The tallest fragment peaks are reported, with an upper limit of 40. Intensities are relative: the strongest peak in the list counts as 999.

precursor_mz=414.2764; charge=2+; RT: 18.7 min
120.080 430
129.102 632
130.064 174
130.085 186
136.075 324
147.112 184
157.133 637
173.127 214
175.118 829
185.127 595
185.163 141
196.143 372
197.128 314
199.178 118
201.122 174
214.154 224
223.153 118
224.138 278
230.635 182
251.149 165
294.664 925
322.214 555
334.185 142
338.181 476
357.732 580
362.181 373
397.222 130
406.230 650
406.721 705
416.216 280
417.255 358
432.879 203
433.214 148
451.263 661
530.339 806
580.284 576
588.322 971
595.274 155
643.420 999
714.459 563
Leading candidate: LALINKR (prob. 0.98)
Modifications: none | Chemical formula: C37H70N12O9 | Theoretical neutral mass: 826.5389 Da | Mass error: -0.8 ppm | Intensity explained: 36% | Cleavages seen: 5 of 6 | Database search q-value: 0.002 | Taxon: Caenorhabditis elegans
Peak identities: 643.420 = y5 | 175.118 = y1 | 530.339 = y4 | 157.133 = a2 | 185.127 = b2 | 357.732 = y6++ | 714.459 = y6 | 322.214 = y5++ | 417.255 = y3

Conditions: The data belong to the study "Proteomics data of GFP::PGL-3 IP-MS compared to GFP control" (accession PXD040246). The origin of the sample is Caenorhabditis elegans. Experimental condition: material: embryos; treatment: heat stress (26 °C); extract: GFP-Trap immunoprecipitation. Protein digestion was performed with trypsin. Spectra were acquired by HCD fragmentation; the instrument was Orbitrap Exploris 480.